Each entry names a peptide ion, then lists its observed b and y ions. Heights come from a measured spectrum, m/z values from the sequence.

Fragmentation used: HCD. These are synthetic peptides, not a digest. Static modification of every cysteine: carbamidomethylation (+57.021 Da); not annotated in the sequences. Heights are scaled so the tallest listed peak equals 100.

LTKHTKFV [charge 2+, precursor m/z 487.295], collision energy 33
118.086(30) y1
215.139(36) b2
265.155(100) y2
316.182(15) y5^2
355.221(16) b6^2
380.229(28) y6^2
393.250(31) y3
428.756(60) b7^2
430.753(44) y7^2
480.293(8) b4
494.297(29) y4
581.341(29) b5
631.356(69) y5
709.436(26) b6
759.451(52) y6
856.504(9) b7
860.499(24) y7

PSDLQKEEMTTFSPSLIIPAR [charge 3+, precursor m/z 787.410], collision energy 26
175.119(8) y1
185.092(9) b2
300.119(7) b3
343.209(21) y3
413.203(3) b4
433.777(38) y8^2
456.293(20) y4
477.293(12) y9^2
529.745(5) b9^2
541.262(12) b5
569.377(33) y5
580.269(5) b10^2
682.461(11) y6
704.327(6) b12^2
747.843(14) b13^2
769.493(18) y7
866.546(100) y8
927.442(4) b8
953.578(47) y9
974.514(4) y17^2
1058.482(5) b9
1100.646(29) y10
1132.086(5) y20^2
1159.530(5) b10
1201.694(6) y11
1302.742(4) y12
1407.646(3) b12
1494.678(13) b13

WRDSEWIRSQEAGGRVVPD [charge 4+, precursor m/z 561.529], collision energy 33
134.045(13) y1
231.098(80) y2
330.166(3) y3
337.648(1) b5^2
343.188(2) b2
430.688(2) b6^2
458.215(2) b3
545.247(3) b4
565.281(3) b8^2
605.628(56) b15^3
608.797(3) b9^2
635.829(6) y12^2
638.650(53) b16^3
642.357(4) y6
671.673(100) b17^3
672.826(20) b10^2
674.289(12) b5
692.371(9) y13^2
699.378(29) y7
737.347(32) b11^2
770.416(7) y8
772.866(2) b12^2
785.410(7) y14^2
860.369(4) b6

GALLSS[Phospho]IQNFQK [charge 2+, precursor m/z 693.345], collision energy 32
129.066(3) b2
147.113(17) y1
242.150(100) b3
275.171(5) y2
355.234(10) b4
422.240(16) y3
442.266(3) b5
536.283(25) y4
572.774(3) y9^2
664.341(28) y5
777.425(14) y6
944.424(12) y7
1031.456(22) y8
1144.540(10) y9

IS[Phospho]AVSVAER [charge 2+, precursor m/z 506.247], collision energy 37
175.119(41) y1
281.090(5) b2
304.162(5) y2
375.199(20) y3
474.267(20) y4
561.299(100) y5
660.367(30) y6
731.405(30) y7
898.403(4) y8

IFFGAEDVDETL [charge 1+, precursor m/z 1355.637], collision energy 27
233.150(2) y2
261.160(21) b2
408.228(10) b3
465.250(11) b4
477.219(4) y4
536.287(28) b5
576.288(9) y5
665.329(40) b6
691.314(5) y6
780.356(100) b7
820.357(11) y7
879.425(73) b8
891.394(5) y8
948.416(15) y9
994.452(54) b9
1095.484(35) y10
1123.494(36) b10
1224.542(25) b11
1242.552(4) y11

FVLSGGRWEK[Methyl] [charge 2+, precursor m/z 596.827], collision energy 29
161.128(16) y1
247.144(55) b2
360.228(6) b3
417.217(10) y7^2
447.260(3) b4
473.759(64) y8^2
476.250(3) y3
523.293(26) y9^2
689.373(4) y5
717.404(3) b7
746.394(20) y6
833.426(61) y7
903.484(3) b8
946.510(100) y8
1032.526(25) b9
1045.579(6) y9

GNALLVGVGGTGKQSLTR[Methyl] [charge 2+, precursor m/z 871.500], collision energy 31
172.072(5) b2
189.135(4) y1
243.109(35) b3
290.182(1) y2
356.193(28) b4
469.277(19) b5
490.298(3) y4
509.786(4) y10^2
559.320(2) y11^2
568.345(7) b6
587.831(17) y12^2
618.357(3) y5
625.367(5) b7
637.365(22) y13^2
693.907(11) y14^2
724.435(4) b8
746.452(1) y6
750.449(7) y15^2
785.967(4) y16^2
803.473(6) y7
904.521(5) y8
961.543(15) y9
1018.564(65) y10
1117.632(17) y11
1174.654(100) y12
1273.722(43) y13
1386.806(18) y14

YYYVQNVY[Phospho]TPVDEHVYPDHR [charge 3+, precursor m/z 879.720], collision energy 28
175.119(9) y1
312.178(94) y2
327.134(100) b2
490.197(78) b3
524.258(42) y4
589.266(7) b4
682.323(47) y11^2
687.321(49) y5
732.847(30) y12^2
786.389(19) y6
854.362(73) y13^2
903.896(32) y14^2
960.917(76) y15^2
1024.947(10) y16^2
1052.491(25) y8
1074.481(49) y17^2
1156.013(44) y18^2
1167.518(11) y9
1363.639(19) y11

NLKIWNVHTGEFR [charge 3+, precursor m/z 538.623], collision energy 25
175.119(5) y1
228.134(18) b2
322.187(29) y2
356.229(5) b3
373.683(21) y6^2
385.221(3) b6^2
423.217(5) y7^2
469.313(8) b4
480.238(8) y8^2
503.285(18) b8^2
508.251(21) y4
553.809(11) b9^2
573.278(42) y9^2
609.299(50) y5
629.820(74) y10^2
646.841(21) b11^2
693.867(100) y11^2
746.358(21) y6
750.410(5) y12^2
769.436(8) b6
845.426(3) y7
868.504(13) b7

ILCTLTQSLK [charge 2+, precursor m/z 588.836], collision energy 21
147.113(4) y1
227.175(54) b2
260.197(2) y2
347.229(5) y3
387.206(22) b3
475.287(5) y4
475.752(60) y8^2
488.254(5) b4
532.294(20) y9^2
576.335(21) y5
601.338(6) b5
689.419(12) y6
702.385(1) b6
790.467(36) y7
950.498(100) y8
1063.582(9) y9

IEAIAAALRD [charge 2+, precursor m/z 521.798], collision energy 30
134.045(2) y1
243.134(10) b2
290.146(7) y2
308.674(4) y6^2
314.171(63) b3
365.216(1) y7^2
403.230(14) y3
427.255(10) b4
474.267(32) y4
498.292(5) b5
545.304(57) y5
569.329(2) b6
616.341(100) y6
729.425(57) y7

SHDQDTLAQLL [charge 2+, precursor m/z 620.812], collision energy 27
132.102(8) y1
225.098(2) b2
245.186(38) y2
342.633(2) b6^2
373.245(6) y3
399.175(13) b7^2
434.693(37) b8^2
444.282(3) y4
468.184(2) b4
498.723(19) b9^2
555.265(13) b10^2
583.211(6) b5
684.258(14) b6
797.342(40) b7
868.380(37) b8
996.438(100) b9
1109.522(7) b10